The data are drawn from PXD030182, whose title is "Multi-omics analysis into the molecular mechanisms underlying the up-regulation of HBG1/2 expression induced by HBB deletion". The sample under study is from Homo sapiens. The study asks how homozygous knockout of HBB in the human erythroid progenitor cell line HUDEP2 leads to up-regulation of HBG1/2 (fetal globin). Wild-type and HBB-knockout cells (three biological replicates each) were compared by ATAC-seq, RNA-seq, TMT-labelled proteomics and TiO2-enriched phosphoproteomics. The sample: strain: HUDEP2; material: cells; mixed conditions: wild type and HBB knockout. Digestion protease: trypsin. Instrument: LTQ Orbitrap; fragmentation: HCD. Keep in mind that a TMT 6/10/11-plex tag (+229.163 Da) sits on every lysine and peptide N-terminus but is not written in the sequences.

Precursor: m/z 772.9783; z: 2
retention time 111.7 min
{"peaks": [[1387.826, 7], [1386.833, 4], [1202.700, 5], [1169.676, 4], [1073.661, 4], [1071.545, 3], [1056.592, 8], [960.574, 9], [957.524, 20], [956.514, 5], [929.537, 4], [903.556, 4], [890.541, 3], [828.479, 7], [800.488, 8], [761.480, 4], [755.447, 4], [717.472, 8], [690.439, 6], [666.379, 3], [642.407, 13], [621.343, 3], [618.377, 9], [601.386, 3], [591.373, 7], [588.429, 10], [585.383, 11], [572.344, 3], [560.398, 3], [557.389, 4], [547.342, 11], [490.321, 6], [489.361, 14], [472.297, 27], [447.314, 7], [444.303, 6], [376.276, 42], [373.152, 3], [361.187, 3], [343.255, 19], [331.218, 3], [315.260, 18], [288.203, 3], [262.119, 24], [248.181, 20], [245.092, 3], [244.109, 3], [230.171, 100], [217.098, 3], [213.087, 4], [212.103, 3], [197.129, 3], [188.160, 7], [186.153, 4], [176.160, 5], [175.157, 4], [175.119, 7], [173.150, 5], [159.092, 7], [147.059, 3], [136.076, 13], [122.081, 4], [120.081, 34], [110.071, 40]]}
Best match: IELGWEVIK
Estimated probability: 99%
Mass error: +2.6 ppm; Intensity explained: 55%; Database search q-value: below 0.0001; Source protein: Serine-protein kinase ATM (ATM, Q13315); Protein positions: 389-397; Taxon: Homo sapiens; Observed mass: 1543.942 Da; Order not fixed by the main ion series: none
Peak labels: 159.09 (W immonium), 230.17 (intact tag), 315.26 (a1), 343.26 (b1), 373.15 (internal GWE), 376.28 (y1), 444.30 (a2), 472.30 (b2), 489.36 (y2), 557.39 (a3), 585.38 (b3), 588.43 (y3), 642.41 (b4), 717.47 (y4), 800.49 (a5), 828.48 (b5), 903.56 (y5), 929.54 (a6), 957.52 (b6), 960.57 (y6), 1056.59 (b7), 1073.66 (y7), 1169.68 (b8), 1202.70 (y8)